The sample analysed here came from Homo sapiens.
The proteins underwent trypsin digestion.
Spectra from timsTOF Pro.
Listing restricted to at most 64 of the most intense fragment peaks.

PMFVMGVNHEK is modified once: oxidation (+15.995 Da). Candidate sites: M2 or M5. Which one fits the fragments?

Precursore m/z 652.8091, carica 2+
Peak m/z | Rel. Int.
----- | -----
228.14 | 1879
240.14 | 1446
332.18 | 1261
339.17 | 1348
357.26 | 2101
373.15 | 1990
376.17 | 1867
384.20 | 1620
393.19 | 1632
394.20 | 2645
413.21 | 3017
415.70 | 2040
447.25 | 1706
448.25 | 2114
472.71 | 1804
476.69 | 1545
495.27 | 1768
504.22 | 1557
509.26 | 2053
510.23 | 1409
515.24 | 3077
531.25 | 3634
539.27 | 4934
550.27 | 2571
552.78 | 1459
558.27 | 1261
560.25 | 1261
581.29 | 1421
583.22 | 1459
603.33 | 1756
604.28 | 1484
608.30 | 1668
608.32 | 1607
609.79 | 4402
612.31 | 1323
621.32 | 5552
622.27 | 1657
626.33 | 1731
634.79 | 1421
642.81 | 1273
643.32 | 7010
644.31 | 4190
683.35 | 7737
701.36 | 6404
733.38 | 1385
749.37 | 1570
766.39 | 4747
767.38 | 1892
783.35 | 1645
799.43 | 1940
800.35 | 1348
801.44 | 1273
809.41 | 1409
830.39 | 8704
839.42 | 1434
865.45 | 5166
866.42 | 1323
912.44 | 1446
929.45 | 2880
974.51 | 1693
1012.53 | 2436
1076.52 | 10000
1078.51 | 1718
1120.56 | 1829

M5 is the modified position, so the peptide reads PMFVM[+15.9949]GVNHEK. Modification at M5 explains y7 at 830.39, y8 at 929.45 and y9 at 1076.52; modification at M2 does not.

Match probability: 99%
Fragment ions: 413.21 y3; 626.33 y5; 683.35 y6; 830.39 y7; 415.70 y7++; 929.45 y8; 1076.52 y9; 604.28 y10++; 376.17 b3; 622.27 b5; 515.24 b9++; 509.26 y4-H2O; 510.23 y4-NH3; 608.32 y5-H2O; 766.39 y7-CH4SO; 865.45 y8-CH4SO; 912.44 y8-NH3; 1012.53 y9-CH4SO